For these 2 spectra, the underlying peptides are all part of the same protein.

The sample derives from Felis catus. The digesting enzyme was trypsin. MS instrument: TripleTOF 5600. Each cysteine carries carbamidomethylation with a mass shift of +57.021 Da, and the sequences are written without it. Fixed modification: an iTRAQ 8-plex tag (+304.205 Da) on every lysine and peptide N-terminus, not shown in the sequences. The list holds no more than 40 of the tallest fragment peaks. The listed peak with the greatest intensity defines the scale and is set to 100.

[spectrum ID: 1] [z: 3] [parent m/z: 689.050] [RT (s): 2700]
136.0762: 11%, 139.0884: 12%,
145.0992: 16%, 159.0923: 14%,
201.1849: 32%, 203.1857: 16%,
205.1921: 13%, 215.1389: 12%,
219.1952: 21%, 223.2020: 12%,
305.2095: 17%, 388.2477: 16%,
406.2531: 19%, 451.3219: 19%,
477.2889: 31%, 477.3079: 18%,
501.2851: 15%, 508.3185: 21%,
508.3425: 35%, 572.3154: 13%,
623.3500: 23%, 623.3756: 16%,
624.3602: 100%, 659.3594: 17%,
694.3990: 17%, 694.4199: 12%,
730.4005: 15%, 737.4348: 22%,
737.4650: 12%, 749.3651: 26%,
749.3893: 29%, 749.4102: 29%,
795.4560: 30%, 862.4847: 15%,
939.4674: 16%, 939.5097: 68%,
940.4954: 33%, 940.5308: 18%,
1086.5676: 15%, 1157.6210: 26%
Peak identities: 451.32 -> y_1 +K, 508.34 -> y_2 +G, 623.38 -> y_3 +D, 694.40 -> y_4 +A, 795.46 -> y_5 +T, 406.25 -> b_1 +T, 477.29 -> b_2 +A, 624.36 -> b_3 +F, 939.51 -> b_6 +ISD, 1086.57 -> b_7 +F, 1157.62 -> b_8 +A, 215.14 -> int(IT)
Peptide call: TAFISDFAITADGK 99%

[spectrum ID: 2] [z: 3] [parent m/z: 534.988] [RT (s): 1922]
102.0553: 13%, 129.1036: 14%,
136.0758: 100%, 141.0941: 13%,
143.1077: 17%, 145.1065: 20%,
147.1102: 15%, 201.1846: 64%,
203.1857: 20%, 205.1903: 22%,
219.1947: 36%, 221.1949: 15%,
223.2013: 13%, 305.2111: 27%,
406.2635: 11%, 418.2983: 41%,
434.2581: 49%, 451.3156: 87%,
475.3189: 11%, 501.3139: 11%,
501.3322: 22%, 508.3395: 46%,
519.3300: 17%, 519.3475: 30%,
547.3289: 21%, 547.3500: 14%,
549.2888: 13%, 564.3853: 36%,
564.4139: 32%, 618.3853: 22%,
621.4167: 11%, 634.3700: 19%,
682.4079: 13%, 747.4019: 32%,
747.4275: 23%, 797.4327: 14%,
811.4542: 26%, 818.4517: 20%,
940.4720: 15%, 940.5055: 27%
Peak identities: 451.32 -> y_1 +K, 418.30 -> b_1 +L, 519.35 -> b_2 +T, 682.41 -> b_3 +Y, 811.45 -> b_4 +E, 940.51 -> b_5 +E, 501.33 -> b_2-H2O, 102.06 -> immonium E, 136.08 -> immonium Y
Peptide call: LTYEEVLK 99%

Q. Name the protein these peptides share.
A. Inter-alpha-trypsin inhibitor heavy chain H1 (ITIH1, A0ABI8AD18).

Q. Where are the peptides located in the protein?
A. TAFISDFAITADGK (93-106), LTYEEVLK (161-168).

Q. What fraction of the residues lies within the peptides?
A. Together they cover 22 out of 910 residues (2%).